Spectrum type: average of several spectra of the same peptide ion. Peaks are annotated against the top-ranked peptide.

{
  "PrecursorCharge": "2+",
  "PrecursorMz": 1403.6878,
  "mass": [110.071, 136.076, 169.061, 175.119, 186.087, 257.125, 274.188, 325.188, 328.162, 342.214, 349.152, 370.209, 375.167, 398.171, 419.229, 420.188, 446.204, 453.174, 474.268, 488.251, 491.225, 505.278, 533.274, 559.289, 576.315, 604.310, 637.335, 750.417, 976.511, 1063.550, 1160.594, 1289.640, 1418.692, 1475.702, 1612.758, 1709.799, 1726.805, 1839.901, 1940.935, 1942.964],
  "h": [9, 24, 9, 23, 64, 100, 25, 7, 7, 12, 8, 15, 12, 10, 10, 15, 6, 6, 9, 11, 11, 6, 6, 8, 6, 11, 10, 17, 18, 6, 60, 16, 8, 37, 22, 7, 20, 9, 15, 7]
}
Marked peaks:
| m/z | ion |
|---|---|
| 175.119 | y1 |
| 274.188 | y2 |
| 474.268 | y4 |
| 637.335 | y5 |
| 750.417 | y6 |
| 976.511 | y8 |
| 1063.550 | y9 |
| 1160.594 | y10 |
| 1289.640 | y11 |
| 1418.692 | y12 |
| 1475.702 | y13 |
| 1612.758 | y14 |
| 1726.805 | y15 |
| 1839.901 | y16 |
| 1940.935 | y17 |
| 186.087 | b2 |
| 257.125 | b3 |
| 370.209 | b4 |
| 533.274 | b5 |
| 604.310 | b6 |
| 169.061 | b2-NH3 |
| 342.214 | a4 |
| 505.278 | a5 |
| 576.315 | a6 |
| 398.171 | YAY internal |
| 419.229 | AIYA internal |
| 453.174 | HGEE internal |
| 110.071 | Imm-H |
| 136.076 | Imm-Y |
Interpretation: GQAIYAYVTLNHGEEPSPELYAEVR
Estimated confidence: secure
Mods: none | Chemical formula: C126H188N32O41 | Calculated monoisotopic mass: 2805.3610 Da | Cleavages seen: 20 of 24 | From protein: Acetyl-coenzyme A synthetase (acs, P27550) | Residues: 556-580 | Order not shown by the fragments: G1-Q2, Y7-V8, P18-E19, A22-E23

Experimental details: The sample was prepared from Escherichia coli. Tandem mass spectra were obtained by HCD.